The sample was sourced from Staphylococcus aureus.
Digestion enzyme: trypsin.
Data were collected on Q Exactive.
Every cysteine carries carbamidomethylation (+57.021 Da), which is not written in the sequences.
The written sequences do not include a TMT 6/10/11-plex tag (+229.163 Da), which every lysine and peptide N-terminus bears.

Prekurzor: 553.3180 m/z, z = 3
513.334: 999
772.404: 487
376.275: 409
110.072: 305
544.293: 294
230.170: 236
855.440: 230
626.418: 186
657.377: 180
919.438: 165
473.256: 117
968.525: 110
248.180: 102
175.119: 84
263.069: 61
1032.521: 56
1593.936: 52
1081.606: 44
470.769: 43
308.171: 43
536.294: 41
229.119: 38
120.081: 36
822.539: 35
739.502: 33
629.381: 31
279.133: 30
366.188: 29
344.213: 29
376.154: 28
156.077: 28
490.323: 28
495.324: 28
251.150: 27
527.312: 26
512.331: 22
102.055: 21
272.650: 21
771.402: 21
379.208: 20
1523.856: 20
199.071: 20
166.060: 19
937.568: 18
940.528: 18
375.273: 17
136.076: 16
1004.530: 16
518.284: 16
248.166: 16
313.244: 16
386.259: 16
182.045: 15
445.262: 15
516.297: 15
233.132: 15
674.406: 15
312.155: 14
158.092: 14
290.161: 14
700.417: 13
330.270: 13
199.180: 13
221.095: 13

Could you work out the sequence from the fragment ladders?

Converting the precursor at m/z 553.3180 (3+) to neutral mass gives 1656.932 Da.

Start at 19.018 (water plus a proton) and follow the y series from the C-terminus:
y1 376.275: +357.257 = K(+229.16)
y2 513.334: +137.059 = H
y3 626.418: +113.084 = L/I
y4 739.502: +113.084 = L/I
How far from the last y ion to MH+? 918.44 = an unassigned stretch

b series, read from the N-terminus, beginning at a proton (1.007):
b1 344.213: +343.206 = N with the terminal +229.16
b2 473.256: +129.043 = E
b3 544.293: +71.037 = A
b4 657.377: +113.084 = L/I
b5 772.404: +115.027 = D
b6 919.438: +147.034 = M(+15.99)
b7 1032.521: +113.083 = L/I
MH+ minus water minus the last b ion: 607.41 = an unassigned stretch

Match: NEAIDM[+15.9949]LIHK, calculated mass 1656.927 Da. The steps do not tell L from I, so the letters chosen there are not shown by the ladders.

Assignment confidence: 99%
Interpreted peaks:
| m/z | ion |
|---|---|
| 102.055 | immonium E |
| 110.072 | immonium H |
| 229.119 | ID internal |
| 230.170 | whole tag |
| 251.150 | IH internal |
| 263.069 | DM[+15.9949] internal |
| 344.213 | b1 |
| 376.154 | IDM[+15.9949] internal |
| 376.275 | y1 |
| 445.262 | a2 |
| 473.256 | b2 |
| 495.324 | y2-H2O |
| 513.334 | y2 |
| 516.297 | a3 |
| 544.293 | b3 |
| 626.418 | y3 |
| 629.381 | a4 |
| 657.377 | b4 |
| 739.502 | y4 |
| 772.404 | b5 |
| 822.539 | y5-CH4SO |
| 855.440 | b6-CH4SO |
| 919.438 | b6 |
| 937.568 | y6-CH4SO |
| 968.525 | b7-CH4SO |
| 1004.530 | a7 |
| 1032.521 | b7 |
| 1081.606 | b8-CH4SO |